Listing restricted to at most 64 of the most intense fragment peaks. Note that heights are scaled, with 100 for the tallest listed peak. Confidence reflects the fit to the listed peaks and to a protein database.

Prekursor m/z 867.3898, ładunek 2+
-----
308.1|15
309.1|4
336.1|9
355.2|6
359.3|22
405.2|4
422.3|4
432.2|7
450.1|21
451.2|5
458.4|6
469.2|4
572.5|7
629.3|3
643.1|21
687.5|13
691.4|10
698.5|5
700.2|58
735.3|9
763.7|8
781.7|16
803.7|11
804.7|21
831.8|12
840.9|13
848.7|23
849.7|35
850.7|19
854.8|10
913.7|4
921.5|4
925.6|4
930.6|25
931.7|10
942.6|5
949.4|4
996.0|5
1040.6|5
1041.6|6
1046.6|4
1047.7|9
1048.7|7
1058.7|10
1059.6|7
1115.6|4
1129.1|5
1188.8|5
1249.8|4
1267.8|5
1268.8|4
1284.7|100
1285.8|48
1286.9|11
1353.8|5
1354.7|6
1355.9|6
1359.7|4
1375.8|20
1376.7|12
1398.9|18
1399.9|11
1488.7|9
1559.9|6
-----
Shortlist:
#1 (cam)-DYNPEQNEDNVLAR, 0.75
#2 D(cam)YNPEQNEDNVLAR, 0.10
The fragments leave the site open.
Peaks accounted for (best match): a2 308.1, b2 336.1, y3 359.3, a3 422.3, b3-H2O 432.2, b3 450.1, b3 M+1 451.2, y4 458.4, y5 572.5, y11^2+ 643.1, y6 687.5, y12^2+ 700.2, y13^2+ 781.7, b6 804.7, y8 930.6, y8 M+1 931.7, y9-H2O 1040.6, y9-NH3 1041.6, b8 1047.7, b8 M+1 1048.7, y9 1058.7, y9 M+1 1059.6, y11-NH3 1267.8, y11-NH3 M+1 1268.8, y11 1284.7, y11 M+1 1285.8, b11 1375.8, b11 M+1 1376.7, y12 1398.9, y12 M+1 1399.9, b12 1488.7, b13 1559.9

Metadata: The sample derives from Populus tremula x Populus alba. The sample: strain: INRA 717-1B4; material: leaf; extract: chitin bead affinity pull-down, SDS-PAGE gel slice in-gel tryptic digest. Proteins were subjected to digestion with trypsin. Which instrument? LTQ Orbitrap Velos. The fragment scans are low resolution (about ±0.5 m/z).